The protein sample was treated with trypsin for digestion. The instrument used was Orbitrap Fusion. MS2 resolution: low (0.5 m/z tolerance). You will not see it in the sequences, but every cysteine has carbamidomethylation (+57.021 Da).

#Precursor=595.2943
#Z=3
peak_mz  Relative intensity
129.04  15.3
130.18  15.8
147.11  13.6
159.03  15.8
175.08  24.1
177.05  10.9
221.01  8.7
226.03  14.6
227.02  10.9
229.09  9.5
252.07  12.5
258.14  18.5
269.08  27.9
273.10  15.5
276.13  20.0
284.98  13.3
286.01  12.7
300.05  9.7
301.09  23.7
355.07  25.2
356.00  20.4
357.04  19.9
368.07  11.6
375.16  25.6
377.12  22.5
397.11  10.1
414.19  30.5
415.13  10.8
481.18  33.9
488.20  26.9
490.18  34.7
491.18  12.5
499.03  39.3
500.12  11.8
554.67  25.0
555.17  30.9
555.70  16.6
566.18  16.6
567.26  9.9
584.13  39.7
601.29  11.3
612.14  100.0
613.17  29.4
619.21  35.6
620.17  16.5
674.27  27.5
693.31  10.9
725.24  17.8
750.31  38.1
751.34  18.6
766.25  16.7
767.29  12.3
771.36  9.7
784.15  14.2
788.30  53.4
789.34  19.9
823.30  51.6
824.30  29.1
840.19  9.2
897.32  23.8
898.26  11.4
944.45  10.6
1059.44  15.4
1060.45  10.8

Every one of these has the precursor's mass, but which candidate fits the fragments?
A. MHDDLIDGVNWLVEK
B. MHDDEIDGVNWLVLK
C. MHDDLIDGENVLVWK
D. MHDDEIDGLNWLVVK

Selected: A, MHDDLIDGVNWLVEK. The b and y ion matches total 15 for A, 4 for B, 11 for C and 3 for D.

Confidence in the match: 0.99
Peaks accounted for: 129.04 y1-H2O, 147.11 y1, 159.03 imm W, 269.08 b2, 276.13 y2, 375.16 y3, 488.20 y4, 499.03 b4, 500.12 b4 iso1, 584.13 a5, 612.14 b5, 613.17 b5 iso1, 674.27 y5, 725.24 b6, 788.30 y6, 789.34 y6 iso1, 840.19 b7, 897.32 b8, 898.26 b8 iso1, 944.45 y8, 1059.44 y9, 1060.45 y9 iso1